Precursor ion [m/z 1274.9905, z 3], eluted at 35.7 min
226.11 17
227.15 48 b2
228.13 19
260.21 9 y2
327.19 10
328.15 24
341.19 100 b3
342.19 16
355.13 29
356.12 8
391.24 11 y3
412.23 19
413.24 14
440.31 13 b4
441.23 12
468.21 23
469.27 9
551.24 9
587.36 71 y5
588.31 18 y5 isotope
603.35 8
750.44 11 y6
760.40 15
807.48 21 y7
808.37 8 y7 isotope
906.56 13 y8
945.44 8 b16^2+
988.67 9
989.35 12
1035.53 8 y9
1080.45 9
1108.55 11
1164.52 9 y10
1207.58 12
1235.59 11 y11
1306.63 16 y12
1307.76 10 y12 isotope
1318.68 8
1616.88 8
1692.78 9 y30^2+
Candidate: ILNVPQELYEKGYVKDVDDGLQAAEEVGYPVMIK
Confidence: highly likely
Modifications: none
Error: +1.5 ppm
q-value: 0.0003
From protein: Acetyl-CoA carboxylase 1 (ACACA, Q13085)
Observed mass: 3821.950 Da
Stretches of unproven order: P5-D16, V17-Q22, P30-V31, I33-K34

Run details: Sample origin: Homo sapiens. Recorded for this sample: strain: HEK293A; material: cells; genotype: co-transfected NTD-RRP1B and CTD-PP1g split TurboID; treatment: biotin labeling; time: 4 h biotin labeling; extract: streptavidin affinity purification, on-bead digestion. The peptides come from proteins digested with trypsin. Measured on LTQ Orbitrap (HCD). Fragment masses are of low resolution, good to about 0.5 m/z.